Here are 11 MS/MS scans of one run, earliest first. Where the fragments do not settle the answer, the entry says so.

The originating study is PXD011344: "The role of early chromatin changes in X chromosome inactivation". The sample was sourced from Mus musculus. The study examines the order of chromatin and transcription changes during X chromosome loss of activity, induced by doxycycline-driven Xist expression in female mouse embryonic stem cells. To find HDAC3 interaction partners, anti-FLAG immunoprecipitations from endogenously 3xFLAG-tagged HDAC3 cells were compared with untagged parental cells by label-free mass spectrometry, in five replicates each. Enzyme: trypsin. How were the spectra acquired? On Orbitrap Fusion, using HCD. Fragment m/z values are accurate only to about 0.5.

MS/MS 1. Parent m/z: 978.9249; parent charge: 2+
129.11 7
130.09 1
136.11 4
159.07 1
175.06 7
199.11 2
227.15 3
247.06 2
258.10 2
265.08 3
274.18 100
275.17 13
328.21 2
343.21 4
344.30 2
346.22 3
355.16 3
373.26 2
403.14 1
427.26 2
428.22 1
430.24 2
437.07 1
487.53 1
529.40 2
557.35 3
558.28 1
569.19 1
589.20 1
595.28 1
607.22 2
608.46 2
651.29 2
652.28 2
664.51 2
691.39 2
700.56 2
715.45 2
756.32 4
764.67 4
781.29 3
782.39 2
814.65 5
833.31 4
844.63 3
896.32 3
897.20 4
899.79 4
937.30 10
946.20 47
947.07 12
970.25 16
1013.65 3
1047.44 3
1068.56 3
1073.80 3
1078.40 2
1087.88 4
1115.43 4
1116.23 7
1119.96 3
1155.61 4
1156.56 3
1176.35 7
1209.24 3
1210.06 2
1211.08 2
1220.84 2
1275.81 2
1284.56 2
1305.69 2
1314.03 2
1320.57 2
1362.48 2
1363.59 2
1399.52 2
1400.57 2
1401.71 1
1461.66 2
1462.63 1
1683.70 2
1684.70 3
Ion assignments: y1 (175.06), y2 (274.18), y5 (595.28), y6 (781.29), b2 (265.08), b9 (1047.44), b10 (1176.35), b11 (1362.48), b14 (1683.70), b2-H2O (247.06), b3-H2O (346.22), b11 13C (1363.59), b14 13C (1684.70)
Top candidate: YTVQDESHSEWVSC[Dioxidation]VR
Est. probability: 85%
Molecular formula: C82H121N23O31S | Calculated monoisotopic mass: 1955.8320 Da | Precursor error: +1.7 ppm | Cleavages seen: 6 of 15 | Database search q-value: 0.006

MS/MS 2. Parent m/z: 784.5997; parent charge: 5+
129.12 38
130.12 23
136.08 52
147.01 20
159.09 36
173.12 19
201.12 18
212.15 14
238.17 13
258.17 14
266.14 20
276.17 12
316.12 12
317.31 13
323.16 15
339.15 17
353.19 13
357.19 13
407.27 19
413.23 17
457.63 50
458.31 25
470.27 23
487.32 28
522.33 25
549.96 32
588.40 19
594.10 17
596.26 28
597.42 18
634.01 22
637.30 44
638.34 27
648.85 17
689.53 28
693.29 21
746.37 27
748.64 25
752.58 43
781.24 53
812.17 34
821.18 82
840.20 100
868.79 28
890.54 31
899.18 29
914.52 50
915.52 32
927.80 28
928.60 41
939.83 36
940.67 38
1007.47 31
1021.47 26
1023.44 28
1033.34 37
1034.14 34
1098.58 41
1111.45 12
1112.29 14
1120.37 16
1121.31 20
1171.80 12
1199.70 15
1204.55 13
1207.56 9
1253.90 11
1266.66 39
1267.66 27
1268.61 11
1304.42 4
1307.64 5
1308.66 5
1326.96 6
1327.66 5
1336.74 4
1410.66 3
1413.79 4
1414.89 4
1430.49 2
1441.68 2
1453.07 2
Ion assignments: y4 (487.32), y5 (588.40), y7 (746.37), y9 (914.52), y11 (1098.58), y11^2 (549.96), y13 (1266.66), y13^2 (634.01), y14 (1413.79), y17^2 (840.20), b3 (316.12), b9 (1007.47), b13^2 (693.29), b16^2 (821.18), b27^2 (1326.96), b29^2 (1410.66), y4-NH3 (470.27), a2 (201.12), y9 13C (915.52), y13 13C (1267.66), y14 13C (1414.89)
Top candidate: VESKEPSLHPPPSPGTPSATSVGPPAFPAPSPASATPSQR via the M+1 peak
Est. probability: 90%
Molecular formula: C173H269N47O57 | Calculated monoisotopic mass: 3916.9595 Da | Cleavages seen: 12 of 39 | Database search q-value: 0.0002

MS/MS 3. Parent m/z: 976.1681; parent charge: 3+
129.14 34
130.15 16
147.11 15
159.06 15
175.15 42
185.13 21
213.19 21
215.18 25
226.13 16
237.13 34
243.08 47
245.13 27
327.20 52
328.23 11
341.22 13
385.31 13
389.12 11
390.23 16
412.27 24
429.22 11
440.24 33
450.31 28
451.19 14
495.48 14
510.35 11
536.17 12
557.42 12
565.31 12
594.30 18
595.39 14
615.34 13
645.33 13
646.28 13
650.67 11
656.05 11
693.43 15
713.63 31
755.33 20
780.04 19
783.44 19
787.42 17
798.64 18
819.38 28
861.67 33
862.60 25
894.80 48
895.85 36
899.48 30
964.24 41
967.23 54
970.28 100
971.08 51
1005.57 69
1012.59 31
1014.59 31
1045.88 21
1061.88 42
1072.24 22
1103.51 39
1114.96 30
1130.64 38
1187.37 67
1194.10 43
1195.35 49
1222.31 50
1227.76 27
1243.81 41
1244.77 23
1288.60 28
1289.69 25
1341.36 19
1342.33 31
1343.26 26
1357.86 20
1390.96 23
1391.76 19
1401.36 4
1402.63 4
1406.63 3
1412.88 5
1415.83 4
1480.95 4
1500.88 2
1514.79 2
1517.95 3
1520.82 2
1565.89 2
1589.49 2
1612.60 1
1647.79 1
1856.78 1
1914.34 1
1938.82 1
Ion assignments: y1 (175.15), y3 (450.31), y4 (565.31), y6 (783.44), y8 (1012.59), y10 (1288.60), y19^2 (1061.88), y21^2 (1187.37), y22^2 (1243.81), y25^2 (1406.63), b2 (213.19), b3 (327.20), b4 (440.24), b15 (1500.88), b16^2 (819.38), b19^2 (1014.59), b20^2 (1072.24), b7-NH3 (787.42), a2 (185.13), a4 (412.27), a14 (1415.83), y11^2 or b14-H2O^2 (713.63), b8-H2O or y24-H2O^3 (899.48), precursor-H2O^3 (970.28), y10 13C (1289.69)
Top candidate: LVNIINHIGNSPNGGHYINDAFDFKR via the M+1 peak
Est. probability: 55%
Lower-ranked matches: LVNIINHIGNSPNGGHYIN[Deamidated]DAFDFKR (prob. 20%); LVNIINHIGNSPN[Deamidated]GGHYINDAFDFKR (prob. 20%); LVNIINHIGN[Deamidated]SPNGGHYINDAFDFKR (prob. 5%)
The 1 Da shift has two readings: isotope or deamidation.

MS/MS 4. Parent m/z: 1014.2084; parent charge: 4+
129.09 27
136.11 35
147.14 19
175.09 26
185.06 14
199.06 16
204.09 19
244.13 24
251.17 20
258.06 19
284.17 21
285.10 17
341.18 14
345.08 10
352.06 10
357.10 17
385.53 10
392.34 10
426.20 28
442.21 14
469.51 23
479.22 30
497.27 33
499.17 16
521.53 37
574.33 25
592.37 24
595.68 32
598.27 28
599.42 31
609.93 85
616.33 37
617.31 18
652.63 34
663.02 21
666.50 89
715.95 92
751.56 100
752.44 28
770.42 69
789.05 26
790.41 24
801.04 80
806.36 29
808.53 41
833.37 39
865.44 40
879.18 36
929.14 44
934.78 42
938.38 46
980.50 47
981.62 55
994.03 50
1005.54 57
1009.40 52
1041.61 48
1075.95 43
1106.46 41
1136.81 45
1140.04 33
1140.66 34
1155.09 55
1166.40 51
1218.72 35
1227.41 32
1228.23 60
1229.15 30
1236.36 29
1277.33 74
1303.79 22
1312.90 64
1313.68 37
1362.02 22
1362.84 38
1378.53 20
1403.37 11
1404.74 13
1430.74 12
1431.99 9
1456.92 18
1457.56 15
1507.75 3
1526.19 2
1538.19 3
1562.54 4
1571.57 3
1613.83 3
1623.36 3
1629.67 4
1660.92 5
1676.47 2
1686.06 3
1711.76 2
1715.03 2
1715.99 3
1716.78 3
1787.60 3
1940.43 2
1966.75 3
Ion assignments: y1 (147.14), y2 (284.17), y6 (790.41), y12 (1378.53), y15 (1715.99), y18^2 (994.03), y18^3 (663.02), y19^2 (1075.95), y22^2 (1236.36), y26^2 (1456.92), b2 (251.17), b3 (352.06), b5 (616.33), b6^2 (357.10), b8 (938.38), b9 (1041.61), b9^2 (521.53), b10 (1140.66), y1-H2O (129.09), b5-H2O (598.27), b30-H2O^2 (1623.36), b4^2 or y4^2 (258.06), b4-H2O or y4-NH3 (497.27), precursor-H2O^4 (1009.40), immonium Y (136.11), b5 13C (617.31)
Top candidate: LHTYTPPQCVPEN[Deamidated]TGYTYALSSSYSSDALDFETEHK via the M+1 peak
Est. probability: 60%
Lower-ranked matches: LHTYTPPQCVPENTGYTYALSSSYSSDALDFETEHK via the M+2 peak (prob. 25%)
The 1 Da shift has two readings: isotope or deamidation.

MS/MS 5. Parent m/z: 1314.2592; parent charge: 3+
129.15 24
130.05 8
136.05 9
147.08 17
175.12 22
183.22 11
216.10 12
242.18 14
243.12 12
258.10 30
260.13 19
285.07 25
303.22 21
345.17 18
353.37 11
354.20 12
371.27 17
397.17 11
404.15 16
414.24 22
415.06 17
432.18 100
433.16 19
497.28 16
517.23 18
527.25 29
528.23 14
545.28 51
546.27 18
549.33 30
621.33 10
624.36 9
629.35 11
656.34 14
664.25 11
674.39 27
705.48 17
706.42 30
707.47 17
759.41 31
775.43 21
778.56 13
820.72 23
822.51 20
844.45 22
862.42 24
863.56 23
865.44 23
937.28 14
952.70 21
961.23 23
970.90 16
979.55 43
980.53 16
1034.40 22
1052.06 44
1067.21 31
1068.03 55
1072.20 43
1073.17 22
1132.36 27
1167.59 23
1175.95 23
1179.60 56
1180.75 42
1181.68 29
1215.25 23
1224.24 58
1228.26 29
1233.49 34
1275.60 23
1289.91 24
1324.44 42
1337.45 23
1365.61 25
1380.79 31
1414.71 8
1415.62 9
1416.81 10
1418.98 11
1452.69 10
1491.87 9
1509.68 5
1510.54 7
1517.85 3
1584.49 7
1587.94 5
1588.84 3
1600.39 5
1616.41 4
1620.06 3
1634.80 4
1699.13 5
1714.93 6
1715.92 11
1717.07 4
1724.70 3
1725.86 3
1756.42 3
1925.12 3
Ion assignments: y2 (260.13), y5 (549.33), y6 (664.25), y8 (865.44), y9 (979.55), y11 (1179.60), y13 (1365.61), y14 (1452.69), y15 (1509.68), y17 (1724.70), y19^2 (961.23), y24^2 (1224.24), y26^2 (1324.44), y33^2 (1699.13), b2 (175.12), b3 (303.22), b4 (432.18), b5 (545.28), b6 (674.39), b7 (775.43), b8 (862.42), y1-H2O (129.15), y2-H2O (242.18), y24-H2O^2 (1215.25), b3-H2O (285.07), b4-H2O (414.24), b5-H2O (527.25), b6-H2O (656.34), b8-H2O (844.45), b10-H2O (1034.40), b23-H3PO4^2 (1167.59), y1 or a2 (147.08), b4 13C (433.16), b5 13C (546.27), y9 13C (980.53), y17 13C (1725.86)
Top candidate: SSQEIETSSCLESLSSKGS[Phospho]PVSQGSSVSLNSNDSAMLK
Est. probability: 60%
Lower-ranked matches: SSQEIETSSCLESLSSKGSPVS[Phospho]QGSSVSLNSNDSAMLK (prob. 15%); SSQEIETSSCLESLSS[Phospho]KGSPVSQGSSVSLNSNDSAMLK (prob. 5%)
Too few site-determining ions to place the modification firmly.

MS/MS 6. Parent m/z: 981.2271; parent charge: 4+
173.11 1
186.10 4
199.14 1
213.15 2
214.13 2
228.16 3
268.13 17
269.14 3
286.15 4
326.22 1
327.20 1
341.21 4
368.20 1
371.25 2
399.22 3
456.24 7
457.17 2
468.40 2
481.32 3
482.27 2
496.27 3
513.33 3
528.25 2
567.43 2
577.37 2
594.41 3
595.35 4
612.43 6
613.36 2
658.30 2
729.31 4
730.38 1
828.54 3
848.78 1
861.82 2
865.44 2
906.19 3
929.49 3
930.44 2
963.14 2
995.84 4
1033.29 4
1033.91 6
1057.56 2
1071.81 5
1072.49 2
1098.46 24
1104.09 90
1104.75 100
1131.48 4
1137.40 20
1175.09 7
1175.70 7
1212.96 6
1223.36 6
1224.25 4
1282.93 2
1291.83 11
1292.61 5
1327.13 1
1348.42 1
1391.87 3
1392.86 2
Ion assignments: y4 (456.24), y7 (729.31), y9 (929.49), y10 (1057.56), y23^2 (1223.36), y24^2 (1291.83), y26^2 (1391.87), y29^3 (1033.29), y31^3 (1104.09), y33^3 (1175.09), b3 (286.15), b4 (399.22), b5 (513.33), b6 (612.43), b3-H2O (268.13), b5-NH3 (496.27), b6-H2O (594.41), b6-NH3 (595.35), y4 13C (457.17), b6 13C (613.36), y7 13C (730.38), y9 13C (930.44)
Top candidate: ATLLNVPDLSDSIHSANASERDDISEIQSLASDHSGR via the M+1 peak
Est. probability: 85%
Molecular formula: C161H262N50O64 | Calculated monoisotopic mass: 3919.8784 Da | Cleavages seen: 12 of 36

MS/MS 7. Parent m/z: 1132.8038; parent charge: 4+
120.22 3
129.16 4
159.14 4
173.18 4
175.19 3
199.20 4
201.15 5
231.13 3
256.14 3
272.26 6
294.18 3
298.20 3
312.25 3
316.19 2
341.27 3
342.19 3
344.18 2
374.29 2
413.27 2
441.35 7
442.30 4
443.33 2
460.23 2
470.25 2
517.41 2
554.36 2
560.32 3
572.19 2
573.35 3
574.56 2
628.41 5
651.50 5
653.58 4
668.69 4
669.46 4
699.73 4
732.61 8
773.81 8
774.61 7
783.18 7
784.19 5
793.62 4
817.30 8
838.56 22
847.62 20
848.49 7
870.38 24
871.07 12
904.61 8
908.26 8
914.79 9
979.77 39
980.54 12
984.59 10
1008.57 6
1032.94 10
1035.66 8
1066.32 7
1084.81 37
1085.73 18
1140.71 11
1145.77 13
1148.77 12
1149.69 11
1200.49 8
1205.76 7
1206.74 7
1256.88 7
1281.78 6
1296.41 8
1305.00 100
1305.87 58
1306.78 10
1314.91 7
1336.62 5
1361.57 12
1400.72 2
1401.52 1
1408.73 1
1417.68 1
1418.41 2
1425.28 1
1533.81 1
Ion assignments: y1 (175.19), y2 (272.26), y17^2 (979.77), y19^2 (1084.81), y22^2 (1256.88), y23^2 (1305.00), y23^3 (870.38), y24^2 (1361.57), b2 (201.15), b9 (1035.66), b10 (1148.77), b11 (1205.76), b15^2 (847.62), y20-H2O^2 (1140.71), a2 (173.18), b15-H2O^2 or y22^3 (838.56), immonium F (120.22), b11 13C (1206.74)
Top candidate: SLFGEDEKELGEETEIIPTLEPLPPHEVPGHQSVFMN[Deamidated]EPR
Est. probability: 35%
Lower-ranked matches: SLFGEDEKELGEETEIIPTLEPLPPHEVPGHQSVFMNEPR via the M+1 peak (prob. 5%)

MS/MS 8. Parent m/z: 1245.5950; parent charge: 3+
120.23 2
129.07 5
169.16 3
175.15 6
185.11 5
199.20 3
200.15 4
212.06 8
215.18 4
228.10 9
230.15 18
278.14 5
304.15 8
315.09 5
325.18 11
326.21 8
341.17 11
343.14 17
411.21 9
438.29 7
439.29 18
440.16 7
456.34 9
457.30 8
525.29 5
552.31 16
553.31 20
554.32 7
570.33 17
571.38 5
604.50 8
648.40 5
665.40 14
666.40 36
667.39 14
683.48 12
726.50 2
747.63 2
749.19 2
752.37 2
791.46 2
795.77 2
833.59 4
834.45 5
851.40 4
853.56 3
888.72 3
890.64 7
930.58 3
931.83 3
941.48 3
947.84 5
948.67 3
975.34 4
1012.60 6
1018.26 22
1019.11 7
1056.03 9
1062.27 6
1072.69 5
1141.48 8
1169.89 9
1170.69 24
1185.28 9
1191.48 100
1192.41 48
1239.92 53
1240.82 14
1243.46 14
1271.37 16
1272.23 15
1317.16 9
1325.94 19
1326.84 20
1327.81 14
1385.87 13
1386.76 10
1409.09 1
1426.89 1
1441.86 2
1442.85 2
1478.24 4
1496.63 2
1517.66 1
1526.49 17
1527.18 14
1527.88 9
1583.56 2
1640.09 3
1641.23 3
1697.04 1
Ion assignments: y1 (175.15), y2 (304.15), y12^2 (726.50), y20^2 (1170.69), y22^2 (1271.37), y24^2 (1385.87), y26^2 (1478.24), y27^2 (1526.49), y27^3 (1018.26), y28^3 (1056.03), b2 (230.15), b3 (343.14), b4 (456.34), b5 (570.33), b6 (683.48), y10-H2O (1191.48), b2-H2O (212.06), b3-H2O (325.18), b4-H2O (438.29), b4-NH3 (439.29), b5-H2O (552.31), b5-NH3 (553.31), b6-H2O (665.40), b6-NH3 (666.40), a3 (315.09), precursor-H2O^3 (1239.92), immonium F (120.23), b4-NH3 13C (440.16), b5-NH3 13C (554.32), b5 13C (571.38), b6-NH3 13C (667.39), y10-H2O 13C (1192.41)
Top candidate: QTLINIPALNDSDSEVEDISEIESN[Deamidated]RSFSPEER
Est. probability: 40%
Lower-ranked matches: QTLINIPALNDSDSEVEDISEIESNRSFSPEER via the M+1 peak (prob. 20%); QTLINIPALN[Deamidated]DSDSEVEDISEIESNRSFSPEER (prob. 10%)

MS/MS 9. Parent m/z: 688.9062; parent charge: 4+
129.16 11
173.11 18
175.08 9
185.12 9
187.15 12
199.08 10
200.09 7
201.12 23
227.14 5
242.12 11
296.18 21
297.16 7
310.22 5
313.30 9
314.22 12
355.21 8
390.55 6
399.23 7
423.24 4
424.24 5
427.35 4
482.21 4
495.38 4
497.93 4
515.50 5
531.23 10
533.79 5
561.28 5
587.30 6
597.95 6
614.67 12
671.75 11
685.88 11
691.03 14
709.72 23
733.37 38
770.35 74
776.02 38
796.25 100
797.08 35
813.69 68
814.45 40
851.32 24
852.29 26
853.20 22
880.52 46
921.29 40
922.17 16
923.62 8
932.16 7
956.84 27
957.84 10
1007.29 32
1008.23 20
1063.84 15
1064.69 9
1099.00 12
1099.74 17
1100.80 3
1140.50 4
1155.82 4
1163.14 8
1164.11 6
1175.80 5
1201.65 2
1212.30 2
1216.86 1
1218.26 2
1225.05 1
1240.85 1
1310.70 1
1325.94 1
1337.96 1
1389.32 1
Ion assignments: y1 (175.08), y4 (515.50), y9^2 (533.79), y12^2 (691.03), y14^2 (796.25), y14^3 (531.23), y15^2 (852.29), y16^2 (921.29), y16^3 (614.67), y17^2 (956.84), y18^2 (1007.29), y18^3 (671.75), y19^2 (1063.84), y19^3 (709.72), y20^2 (1099.00), y20^3 (733.37), y21^2 (1163.14), y21^3 (776.02), y22^3 (813.69), y23^3 (851.32), y24^3 (880.52), b2 (201.12), b3 (314.22), b22^2 (1175.80), y2-H2O (313.30), b3-H2O (296.18), a2 (173.11), a4 (399.23)
Top candidate: LSILQALTAHLPLGQEVNLPQLARR via the M+1 peak
Est. probability: 99%
Molecular formula: C123H211N37O34 | Calculated monoisotopic mass: 2750.5919 Da | Cleavages seen: 16 of 24 | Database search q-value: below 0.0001

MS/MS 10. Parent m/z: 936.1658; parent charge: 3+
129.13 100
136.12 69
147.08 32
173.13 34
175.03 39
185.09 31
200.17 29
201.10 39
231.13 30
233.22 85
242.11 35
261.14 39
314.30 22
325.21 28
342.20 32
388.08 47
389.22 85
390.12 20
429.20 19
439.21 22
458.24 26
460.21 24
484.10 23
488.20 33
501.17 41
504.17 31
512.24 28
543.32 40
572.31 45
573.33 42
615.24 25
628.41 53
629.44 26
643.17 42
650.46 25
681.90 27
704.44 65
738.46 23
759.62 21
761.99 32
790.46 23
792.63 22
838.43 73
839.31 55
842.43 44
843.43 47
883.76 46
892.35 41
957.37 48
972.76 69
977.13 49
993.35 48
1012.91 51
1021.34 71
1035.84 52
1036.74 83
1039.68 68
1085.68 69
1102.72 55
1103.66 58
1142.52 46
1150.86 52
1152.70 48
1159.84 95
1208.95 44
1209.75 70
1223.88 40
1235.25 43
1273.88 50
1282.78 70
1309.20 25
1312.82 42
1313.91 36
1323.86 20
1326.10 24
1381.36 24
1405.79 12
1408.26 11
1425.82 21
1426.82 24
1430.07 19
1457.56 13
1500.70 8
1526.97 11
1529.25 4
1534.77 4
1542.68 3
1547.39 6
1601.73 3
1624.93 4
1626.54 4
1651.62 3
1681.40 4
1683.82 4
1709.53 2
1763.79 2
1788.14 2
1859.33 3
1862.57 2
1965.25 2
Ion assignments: y1 (147.08), y10^2 (628.41), y11 (1312.82), y12 (1425.82), y15^2 (842.43), y16^2 (892.35), y17^2 (957.37), y19^2 (1102.72), y20^2 (1159.84), b2 (261.14), b4 (488.20), b20^2 (1152.70), y1-H2O (129.13), b12-H2O^2 (681.90), b13-H2O^2 (738.46), a2 (233.22), a4 (460.21), y3 or b3 (389.22), y18^2 or y8 (1021.34), y21^2 or b21^2 (1208.95), immonium Y (136.12), y11 13C (1313.91)
Top candidate: FIQVNYQETGTVLGAYVEKYLLEK via the M+1 peak
Est. probability: 90%
Molecular formula: C131H201N29O39 | Calculated monoisotopic mass: 2804.4636 Da | Cleavages seen: 11 of 23 | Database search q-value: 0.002

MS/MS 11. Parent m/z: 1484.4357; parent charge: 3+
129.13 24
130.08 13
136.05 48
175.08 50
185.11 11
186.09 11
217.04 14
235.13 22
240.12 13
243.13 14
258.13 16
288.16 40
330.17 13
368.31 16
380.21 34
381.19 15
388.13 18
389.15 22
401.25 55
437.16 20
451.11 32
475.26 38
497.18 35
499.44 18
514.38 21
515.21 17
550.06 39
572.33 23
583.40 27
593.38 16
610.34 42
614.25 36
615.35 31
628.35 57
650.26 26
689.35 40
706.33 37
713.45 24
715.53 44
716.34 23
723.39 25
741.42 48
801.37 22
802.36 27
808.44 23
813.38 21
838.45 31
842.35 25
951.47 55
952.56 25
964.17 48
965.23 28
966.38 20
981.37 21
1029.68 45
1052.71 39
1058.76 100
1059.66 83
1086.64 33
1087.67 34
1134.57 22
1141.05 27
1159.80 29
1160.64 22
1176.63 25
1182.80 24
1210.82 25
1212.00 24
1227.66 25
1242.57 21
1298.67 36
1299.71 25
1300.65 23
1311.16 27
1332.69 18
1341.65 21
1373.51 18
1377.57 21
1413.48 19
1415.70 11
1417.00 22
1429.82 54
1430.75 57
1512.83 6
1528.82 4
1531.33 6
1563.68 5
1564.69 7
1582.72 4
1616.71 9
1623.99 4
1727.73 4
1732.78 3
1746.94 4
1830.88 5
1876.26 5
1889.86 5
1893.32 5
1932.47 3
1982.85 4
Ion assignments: y1 (175.08), y2 (288.16), y3 (401.25), y4 (514.38), y9 (1029.68), y12 (1332.69), y13 (1429.82), y13^2 (715.53), y17 (1830.88), b2 (243.13), b3 (330.17), b6 (628.35), b7 (741.42), b8 (838.45), b9 (951.47), b11 (1176.63), b14 (1564.69), b23^2 (1210.82), b25^2 (1311.16), y11-H2O (1227.66), b5-H2O (497.18), b6-H2O (610.34), b7-H2O (723.39), b16-NH3 (1746.94), b5^2 or y4^2 (258.13), y6-NH3 or a7 (713.45), immonium Y (136.05), b9 13C (952.56), y13 13C (1430.75)
Top candidate: ELSQGLLPLPQPYQAQGVLTSQALSQGSEPSSENANDTIILR via the M+1 peak
Est. probability: 90%
Molecular formula: C192H313N53O68 | Calculated monoisotopic mass: 4449.2664 Da | Cleavages seen: 17 of 41